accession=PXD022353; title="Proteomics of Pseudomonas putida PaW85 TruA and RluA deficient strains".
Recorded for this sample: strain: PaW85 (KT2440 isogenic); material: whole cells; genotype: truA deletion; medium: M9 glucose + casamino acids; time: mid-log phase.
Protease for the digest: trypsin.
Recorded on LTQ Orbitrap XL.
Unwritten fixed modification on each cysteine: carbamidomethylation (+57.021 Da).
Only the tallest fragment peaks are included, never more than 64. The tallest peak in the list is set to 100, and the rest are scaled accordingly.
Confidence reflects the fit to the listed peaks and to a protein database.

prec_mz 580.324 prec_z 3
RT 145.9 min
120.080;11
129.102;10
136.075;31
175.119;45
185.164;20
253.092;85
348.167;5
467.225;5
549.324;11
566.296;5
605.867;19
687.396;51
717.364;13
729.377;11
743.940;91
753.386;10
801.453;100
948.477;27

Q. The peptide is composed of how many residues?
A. Residues: 15.

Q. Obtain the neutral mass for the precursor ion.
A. From (m/z − 1.00728) × 3 we get 1737.950 Da.

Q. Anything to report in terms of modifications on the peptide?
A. None.

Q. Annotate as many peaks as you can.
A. 136.08 [immonium Y] | 175.12 [y1] | 253.09 [b2] | 348.17 [b3-H2O] | 549.32 [y10^2+] | 605.87 [y11^2+] | 687.40 [y12^2+] | 743.94 [y13^2+] | 801.45 [y14^2+]

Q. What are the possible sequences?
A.
- HDLYISALVIRPGER | probable, 90%